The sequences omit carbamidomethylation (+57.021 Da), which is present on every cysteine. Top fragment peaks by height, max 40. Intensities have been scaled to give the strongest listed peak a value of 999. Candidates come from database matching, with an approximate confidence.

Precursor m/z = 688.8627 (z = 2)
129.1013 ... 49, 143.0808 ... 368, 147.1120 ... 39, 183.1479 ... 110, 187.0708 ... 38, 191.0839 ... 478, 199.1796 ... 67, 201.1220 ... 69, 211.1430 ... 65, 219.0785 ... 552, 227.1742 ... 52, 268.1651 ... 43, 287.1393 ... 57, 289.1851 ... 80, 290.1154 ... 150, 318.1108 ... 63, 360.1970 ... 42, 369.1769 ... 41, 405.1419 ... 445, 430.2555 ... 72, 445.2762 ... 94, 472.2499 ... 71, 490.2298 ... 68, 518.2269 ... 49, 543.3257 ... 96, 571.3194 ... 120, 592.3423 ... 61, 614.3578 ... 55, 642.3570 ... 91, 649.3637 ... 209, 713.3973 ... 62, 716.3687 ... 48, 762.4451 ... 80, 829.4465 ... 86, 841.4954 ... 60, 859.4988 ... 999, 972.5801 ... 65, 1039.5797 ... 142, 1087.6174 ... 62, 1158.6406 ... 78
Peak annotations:
- 147.1120: y1
- 289.1851: y3
- 445.2762: y5
- 592.3423: y6
- 649.3637: y7
- 762.4451: y8
- 859.4988: y9
- 430.2555: y9++
- 972.5801: y10
- 1087.6174: y11
- 1158.6406: y12
- 219.0785: b2
- 290.1154: b3
- 405.1419: b4
- 518.2269: b5
- 129.1013: y1-H2O
- 201.1220: y2-NH3
- 571.3194: y12-NH3++
- 191.0839: a2
- 490.2298: a5
- 143.0808: int(AA)
- 183.1479: int(IP-CO)
- 187.0708: int(AD)
- 211.1430: int(IP)
- 268.1651: int(PLG)
- 318.1108: int(MAD)
- 472.2499: int(PLGFG)
Sequence: SMADIPLGFGVAAK, probability 0.99
Modifications: none
Explained intensity: 84%
Bond coverage: 10 of 13
Protein match: 60S ribosome subunit biogenesis protein NIP7 homolog (NIP7, Q9Y221)
Location: 135-148
Protein's organism: Homo sapiens
Observed mass: 1375.711 Da

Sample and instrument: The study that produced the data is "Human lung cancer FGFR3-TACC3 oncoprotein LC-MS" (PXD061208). Sample from Homo sapiens. The sample: strain: A549; material: cell lysate immunoprecipitate; extract: anti-FLAG immunoprecipitation. The protein sample was treated with trypsin for digestion. Instrument: Orbitrap Exploris 480; fragmentation: HCD.